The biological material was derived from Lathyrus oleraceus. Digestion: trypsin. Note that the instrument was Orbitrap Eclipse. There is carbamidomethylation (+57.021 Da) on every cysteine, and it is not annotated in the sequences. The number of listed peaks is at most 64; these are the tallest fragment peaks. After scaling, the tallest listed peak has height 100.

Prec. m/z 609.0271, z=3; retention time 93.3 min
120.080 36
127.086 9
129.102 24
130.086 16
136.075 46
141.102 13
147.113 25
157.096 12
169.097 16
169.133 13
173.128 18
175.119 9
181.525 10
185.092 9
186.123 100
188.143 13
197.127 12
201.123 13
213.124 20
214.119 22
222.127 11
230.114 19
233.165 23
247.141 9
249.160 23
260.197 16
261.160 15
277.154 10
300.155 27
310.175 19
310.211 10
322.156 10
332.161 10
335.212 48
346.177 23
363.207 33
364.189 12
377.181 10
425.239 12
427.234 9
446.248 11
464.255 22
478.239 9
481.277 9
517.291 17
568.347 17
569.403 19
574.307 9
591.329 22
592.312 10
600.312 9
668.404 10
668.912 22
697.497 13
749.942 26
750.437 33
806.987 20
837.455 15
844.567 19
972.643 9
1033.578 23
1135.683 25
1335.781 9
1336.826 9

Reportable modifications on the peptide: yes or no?
No reportable modification.

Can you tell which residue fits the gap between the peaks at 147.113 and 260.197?
The separation is 113.084, consistent with leucine or isoleucine (L/I) at residue mass 113.084.

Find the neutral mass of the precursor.
(m/z − 1.00728) × 3 = 1824.059 Da.

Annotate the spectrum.
120.080 → Imm-F
129.102 → y1-H2O
130.086 → y1-NH3
136.075 → Imm-Y
147.113 → y1
186.123 → a2
214.119 → b2
260.197 → y2
310.175 → b3-NH3
310.211 → internal PVL
346.177 → internal IYS-H2O
364.189 → internal IYS
568.347 → y9++
569.403 → y5
668.404 → y11++
697.497 → y6
749.942 → y12++
750.437 → y12++ M+1
844.567 → y7
1135.683 → y9

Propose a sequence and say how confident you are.
NVIYSIYQFKPVLLK
Certainty: confident, 99%

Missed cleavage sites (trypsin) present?
There are none.